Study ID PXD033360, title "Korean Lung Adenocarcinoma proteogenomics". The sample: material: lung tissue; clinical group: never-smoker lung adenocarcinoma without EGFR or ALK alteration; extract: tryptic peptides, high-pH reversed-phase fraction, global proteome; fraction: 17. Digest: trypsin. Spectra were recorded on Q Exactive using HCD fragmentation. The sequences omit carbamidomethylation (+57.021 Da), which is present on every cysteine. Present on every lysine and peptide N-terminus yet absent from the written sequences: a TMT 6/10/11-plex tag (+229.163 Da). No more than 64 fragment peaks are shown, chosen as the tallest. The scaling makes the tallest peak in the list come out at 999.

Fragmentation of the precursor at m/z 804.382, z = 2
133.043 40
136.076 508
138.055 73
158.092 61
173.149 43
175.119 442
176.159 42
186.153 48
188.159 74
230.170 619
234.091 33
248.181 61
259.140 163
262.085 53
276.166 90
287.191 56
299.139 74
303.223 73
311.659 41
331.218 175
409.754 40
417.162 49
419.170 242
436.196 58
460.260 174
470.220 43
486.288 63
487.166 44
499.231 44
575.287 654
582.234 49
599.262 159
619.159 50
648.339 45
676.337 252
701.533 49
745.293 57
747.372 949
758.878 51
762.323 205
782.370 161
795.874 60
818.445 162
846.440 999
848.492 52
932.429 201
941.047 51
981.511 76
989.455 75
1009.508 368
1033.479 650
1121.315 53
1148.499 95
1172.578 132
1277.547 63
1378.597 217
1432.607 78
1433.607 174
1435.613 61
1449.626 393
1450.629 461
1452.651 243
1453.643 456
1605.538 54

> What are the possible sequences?
TEDTAVYYCTR (secure, 99%)

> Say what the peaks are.
Imm-C(cam) (133.043), Imm-Y (136.076), y1-NH3 (158.092), y1 (175.119), cleaved tag (230.170), int. CT-CO (234.091), y2-NH3 (259.140), int. CT (262.085), y2 (276.166), a1 (303.223), b1 (331.218), int. EDTA (417.162), y3-NH3 (419.170), y3 (436.196), b2 (460.260), int. YYC (487.166), b3 (575.287), y4-NH3 (582.234), y4 (599.262), a4 (648.339), b4 (676.337), y5-NH3 (745.293), b5 (747.372), y5 (762.323), precursor-NH3²⁺ (795.874), a6 (818.445), b6 (846.440), y7 (932.429), a7 (981.511), b7 (1009.508), y8 (1033.479), y9 (1148.499), y10 (1277.547)

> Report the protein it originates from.
Immunoglobulin heavy variable 3-49 (IGHV3-49, A0A0A0MS15), residues 109 to 119 (other genes whose proteins hold it: 1).